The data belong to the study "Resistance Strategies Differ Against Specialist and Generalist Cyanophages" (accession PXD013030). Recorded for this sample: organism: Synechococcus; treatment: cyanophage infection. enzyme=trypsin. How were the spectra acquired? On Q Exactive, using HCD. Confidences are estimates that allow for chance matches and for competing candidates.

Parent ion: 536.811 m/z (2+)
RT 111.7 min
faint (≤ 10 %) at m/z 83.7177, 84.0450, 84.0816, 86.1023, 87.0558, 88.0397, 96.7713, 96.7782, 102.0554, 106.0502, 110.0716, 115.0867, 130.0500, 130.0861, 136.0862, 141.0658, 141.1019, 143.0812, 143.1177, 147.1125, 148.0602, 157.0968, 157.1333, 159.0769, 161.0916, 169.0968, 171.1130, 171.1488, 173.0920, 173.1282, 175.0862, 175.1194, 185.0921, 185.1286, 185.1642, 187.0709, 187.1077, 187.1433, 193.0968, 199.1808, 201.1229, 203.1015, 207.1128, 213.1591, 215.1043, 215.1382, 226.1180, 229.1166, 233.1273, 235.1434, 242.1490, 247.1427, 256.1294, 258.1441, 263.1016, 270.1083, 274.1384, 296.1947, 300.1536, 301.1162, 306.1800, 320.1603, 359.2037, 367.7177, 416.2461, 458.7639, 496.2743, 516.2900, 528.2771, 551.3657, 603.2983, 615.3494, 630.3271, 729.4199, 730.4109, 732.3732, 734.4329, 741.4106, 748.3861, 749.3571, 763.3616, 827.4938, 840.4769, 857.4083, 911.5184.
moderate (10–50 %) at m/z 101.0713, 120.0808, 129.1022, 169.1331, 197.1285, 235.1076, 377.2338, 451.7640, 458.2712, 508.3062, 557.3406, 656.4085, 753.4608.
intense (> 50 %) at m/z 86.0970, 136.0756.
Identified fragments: y1 +S = 106.0502 | y2 +P = 203.1015 | y3 +R = 359.2037 | y4 +V = 458.2712 | y5 +V = 557.3406 | y6 +V = 656.4085 | y7 +P = 753.4608 | y7^2 = 377.2338 | y8^2 +Y = 458.7639 | b2 +VG = 157.0968 | b3 +Y = 320.1603 | b6 +PVV = 615.3494 | y1-18 = 88.0397 | y2-18 = 185.0921 | a2 = 129.1022 | int(PV-28) = 169.1331 | int(PV) = 197.1285 | int(PVV) = 296.1947 | int(PVVVR) = 551.3657 | imm. Y = 136.0756
Match: VGYPVVVRPS
Confidence in the match: secure, 99%
Competing matches: none found
Molecular formula: C50H81N13O13; Share of listed intensity explained: 47%; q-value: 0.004; Neutral mass: 1071.607 Da; Peptide ends: one end was not made by the enzyme; Order not shown by the fragments: V1-G2